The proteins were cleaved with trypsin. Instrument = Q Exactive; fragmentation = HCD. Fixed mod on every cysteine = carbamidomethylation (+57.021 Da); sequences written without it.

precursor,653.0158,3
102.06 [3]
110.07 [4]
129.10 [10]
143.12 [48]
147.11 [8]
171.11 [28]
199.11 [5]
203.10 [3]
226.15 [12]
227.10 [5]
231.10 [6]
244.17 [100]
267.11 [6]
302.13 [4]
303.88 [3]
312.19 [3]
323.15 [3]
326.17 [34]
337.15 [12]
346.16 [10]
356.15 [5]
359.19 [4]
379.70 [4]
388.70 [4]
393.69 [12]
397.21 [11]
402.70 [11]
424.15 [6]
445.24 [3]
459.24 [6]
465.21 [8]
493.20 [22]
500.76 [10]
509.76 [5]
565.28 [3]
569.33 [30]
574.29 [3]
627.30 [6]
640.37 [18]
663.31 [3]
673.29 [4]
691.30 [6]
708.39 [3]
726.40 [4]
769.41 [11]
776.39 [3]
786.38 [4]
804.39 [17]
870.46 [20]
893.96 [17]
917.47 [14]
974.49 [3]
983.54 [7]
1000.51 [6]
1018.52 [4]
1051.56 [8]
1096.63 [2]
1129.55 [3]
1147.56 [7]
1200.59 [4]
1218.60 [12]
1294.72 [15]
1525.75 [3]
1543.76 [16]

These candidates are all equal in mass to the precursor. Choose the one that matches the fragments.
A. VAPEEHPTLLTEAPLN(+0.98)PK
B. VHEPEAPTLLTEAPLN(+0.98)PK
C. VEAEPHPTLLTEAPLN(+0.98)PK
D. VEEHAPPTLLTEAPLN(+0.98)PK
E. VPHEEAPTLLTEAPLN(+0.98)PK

A (VAPEEHPTLLTEAPLN(+0.98)PK).

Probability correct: 99%
Fragment annotation: 102.06 = E immonium; 110.07 = H immonium; 129.10 = y1-H2O; 143.12 = a2; 147.11 = y1; 171.11 = b2; 199.11 = internal PT; 203.10 = internal TE-CO; 226.15 = y2-H2O; 227.10 = internal PE; 231.10 = internal TE; 244.17 = y2; 267.11 = internal EH; 302.13 = internal TEA; 312.19 = internal PTL; 323.15 = b6-H2O²⁺; 326.17 = internal PLN(+0.98); 356.15 = internal PEE; 359.19 = y3; 397.21 = b4; 465.21 = internal EHPT; 493.20 = internal PEEH; 569.33 = y5; 640.37 = y6; 663.31 = b6; 691.30 = internal PEEHPT; 769.41 = y7; 870.46 = y8; 893.96 = y16²⁺; 974.49 = b9; 983.54 = y9; 1096.63 = y10; 1294.72 = y12